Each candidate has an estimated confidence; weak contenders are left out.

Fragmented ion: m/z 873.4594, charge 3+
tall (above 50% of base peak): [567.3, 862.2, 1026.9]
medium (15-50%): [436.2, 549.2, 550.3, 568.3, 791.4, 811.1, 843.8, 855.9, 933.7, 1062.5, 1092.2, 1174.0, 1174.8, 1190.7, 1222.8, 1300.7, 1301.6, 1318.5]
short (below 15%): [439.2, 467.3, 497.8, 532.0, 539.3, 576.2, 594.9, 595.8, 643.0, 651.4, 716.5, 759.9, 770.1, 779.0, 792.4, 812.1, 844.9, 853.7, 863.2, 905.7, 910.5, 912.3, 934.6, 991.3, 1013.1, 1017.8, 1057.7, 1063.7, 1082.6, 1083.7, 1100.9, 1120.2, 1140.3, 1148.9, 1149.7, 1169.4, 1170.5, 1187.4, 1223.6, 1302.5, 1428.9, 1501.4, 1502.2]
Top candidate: RNPAQPFTTSSLQQEAANKLNFR
Match confidence: 99%
Chemical formula: C113H180N36O36
Source protein: DNA topoisomerase 1 (topA, A0A2T5IKX9)
Residues: 249-271
Protein's organism: Trichococcus patagoniensis
Observed mass: 2617.356 Da
Peak identities: y3 = 436.2; b4 = 439.2; y8++ = 467.3; a5 = 539.3; y4 = 549.2; b5 = 567.3; b5 iso1 = 568.3; y12++ = 716.5; y13++ = 759.9; b14++ = 779.0; y6 = 791.4; y6 iso1 = 792.4; b15++ = 843.8; y7 = 862.2; y7 iso1 = 863.2; b8 = 912.3; y8 = 933.7; y8 iso1 = 934.6; y18++ = 1026.9; y9 = 1062.5; y9 iso1 = 1063.7; b20++ = 1092.2; b21++ = 1148.9; b11 = 1187.4; y10 = 1190.7; b22++ or y22-H2O++ = 1222.8; b12 = 1300.7; b12 iso1 = 1301.6; y11 = 1318.5; b13 = 1428.9

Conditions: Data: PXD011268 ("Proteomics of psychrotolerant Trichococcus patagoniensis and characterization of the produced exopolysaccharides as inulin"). organism=Trichococcus patagoniensis. Experimental condition: strain: DSM 18806T; material: cells; treatment: growth at 30 °C; extract: French press lysate, in-gel tryptic digest; fraction: gel slice a. Digestion of the proteins employed trypsin. The mass spectrometer used was LTQ Orbitrap, with CID as the fragmentation method. Expect fragment mass errors of up to 0.5 m/z.